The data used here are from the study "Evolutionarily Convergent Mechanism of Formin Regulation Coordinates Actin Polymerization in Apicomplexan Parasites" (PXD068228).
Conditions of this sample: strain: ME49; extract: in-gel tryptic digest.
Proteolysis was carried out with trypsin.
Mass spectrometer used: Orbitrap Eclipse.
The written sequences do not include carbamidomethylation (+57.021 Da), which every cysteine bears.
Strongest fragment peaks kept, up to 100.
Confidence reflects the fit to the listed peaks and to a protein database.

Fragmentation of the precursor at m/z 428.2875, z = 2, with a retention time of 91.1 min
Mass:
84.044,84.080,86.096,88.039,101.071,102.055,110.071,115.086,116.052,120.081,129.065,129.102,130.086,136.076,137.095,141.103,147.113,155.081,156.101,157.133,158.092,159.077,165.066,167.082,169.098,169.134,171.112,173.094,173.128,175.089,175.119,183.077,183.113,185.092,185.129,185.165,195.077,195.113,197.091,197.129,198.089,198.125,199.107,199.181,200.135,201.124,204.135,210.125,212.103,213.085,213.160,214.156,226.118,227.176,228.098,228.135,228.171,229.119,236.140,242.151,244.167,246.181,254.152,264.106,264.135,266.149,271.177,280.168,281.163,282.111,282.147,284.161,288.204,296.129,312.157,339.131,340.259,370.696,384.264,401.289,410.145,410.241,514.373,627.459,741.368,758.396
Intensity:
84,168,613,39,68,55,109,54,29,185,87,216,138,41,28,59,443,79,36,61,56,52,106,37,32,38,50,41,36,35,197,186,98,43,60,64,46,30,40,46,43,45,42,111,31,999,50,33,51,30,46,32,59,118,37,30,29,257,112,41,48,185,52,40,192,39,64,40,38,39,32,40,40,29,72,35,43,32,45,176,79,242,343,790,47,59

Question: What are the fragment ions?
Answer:
  201.124 a2
  627.459 y5
  86.096 immonium L/I
  514.373 y4
  229.119 b2
  175.119 y1
  401.289 y3
  227.176 IL internal
  199.181 IL-CO internal
  271.177 y2-NH3
  158.092 y1-NH3
  384.264 y3-NH3
  340.259 ILL internal
  288.204 y2
  88.039 a1

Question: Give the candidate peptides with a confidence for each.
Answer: DILLLLR
ID confidence: confident, 99%